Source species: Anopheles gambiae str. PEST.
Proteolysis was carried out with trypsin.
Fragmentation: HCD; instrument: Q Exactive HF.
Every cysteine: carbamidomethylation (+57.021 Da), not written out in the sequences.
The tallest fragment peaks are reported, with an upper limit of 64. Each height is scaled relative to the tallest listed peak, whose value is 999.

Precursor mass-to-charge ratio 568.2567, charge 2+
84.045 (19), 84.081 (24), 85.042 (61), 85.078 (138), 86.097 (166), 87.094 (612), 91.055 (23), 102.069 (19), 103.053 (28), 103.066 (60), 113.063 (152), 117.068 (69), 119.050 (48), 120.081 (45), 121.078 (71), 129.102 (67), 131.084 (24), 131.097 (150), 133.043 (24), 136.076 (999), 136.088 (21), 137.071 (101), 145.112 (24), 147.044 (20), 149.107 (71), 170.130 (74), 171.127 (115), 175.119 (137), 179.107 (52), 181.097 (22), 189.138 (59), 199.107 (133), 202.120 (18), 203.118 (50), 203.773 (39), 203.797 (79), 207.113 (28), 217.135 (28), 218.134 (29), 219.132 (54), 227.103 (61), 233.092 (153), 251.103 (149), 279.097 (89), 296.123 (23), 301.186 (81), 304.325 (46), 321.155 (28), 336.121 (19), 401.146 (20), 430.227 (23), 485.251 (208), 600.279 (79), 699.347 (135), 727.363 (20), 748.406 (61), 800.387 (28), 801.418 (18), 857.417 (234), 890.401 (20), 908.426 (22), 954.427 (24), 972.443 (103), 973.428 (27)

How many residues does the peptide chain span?
Residues: 9.

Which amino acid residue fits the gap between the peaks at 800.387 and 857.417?
gap=57.030; residue=glycine (G); residue mass=57.021

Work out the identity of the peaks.
y1 175.119
y3 485.251
y4 600.279
y5 699.347
y6 800.387
y7 857.417
y8 972.443
b2 279.097
b3 336.121
y2-NH3 321.155
y8-H2O 954.427
a2 251.103
imm. F 120.081
imm. Y 136.076

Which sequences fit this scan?
1. YDGTVDFYR 99%

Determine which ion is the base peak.
That peak, m/z 136.076, is imm. Y: the immonium ion of tyrosine.

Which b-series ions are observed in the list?
b2 and b3.

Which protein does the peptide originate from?
AGAP007041-PA (1270061, Q7QIS4), residues 196 to 204.